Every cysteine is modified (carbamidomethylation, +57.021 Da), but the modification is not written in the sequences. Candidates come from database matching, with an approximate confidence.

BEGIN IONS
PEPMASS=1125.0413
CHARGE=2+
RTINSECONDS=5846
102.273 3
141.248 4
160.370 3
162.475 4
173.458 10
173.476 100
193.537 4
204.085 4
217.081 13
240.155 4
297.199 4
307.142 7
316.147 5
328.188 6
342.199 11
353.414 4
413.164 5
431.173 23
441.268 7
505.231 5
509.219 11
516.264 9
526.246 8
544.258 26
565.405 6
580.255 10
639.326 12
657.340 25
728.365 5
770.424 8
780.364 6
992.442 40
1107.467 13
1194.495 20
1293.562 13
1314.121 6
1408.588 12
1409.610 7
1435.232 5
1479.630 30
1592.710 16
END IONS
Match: SEVDILIADVSDPDSLAAMCK 0.99
Modified residues: only the fixed ones
Molecular formula: C94H157N23O36S2
Calculated monoisotopic mass: 2248.0603 Da
Error: +3.4 ppm
Intensity explained: 64%
Bonds covered: 15 of 20
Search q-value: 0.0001
Taxon: Labeo rohita
Ion assignments:
  307.14 y2
  509.22 y4
  580.26 y5
  780.36 y7
  992.44 y9
  1107.47 y10
  1194.50 y11
  1293.56 y12
  1408.59 y13
  1479.63 y14
  1592.71 y15
  217.08 b2
  316.15 b3
  431.17 b4
  544.26 b5
  657.34 b6
  770.42 b7
  413.16 b4-H2O
  526.25 b5-H2O
  639.33 b6-H2O
  516.26 a5
  342.20 internal-DIL
  441.27 internal-VDIL

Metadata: This sample is of Labeo rohita origin. Conditions of this sample: material: intestine tissue; treatment: vehicle (PBS injection); time: 48 hours post infection. Enzymatic digestion was performed using trypsin. How were the spectra acquired? On Orbitrap Fusion, using HCD.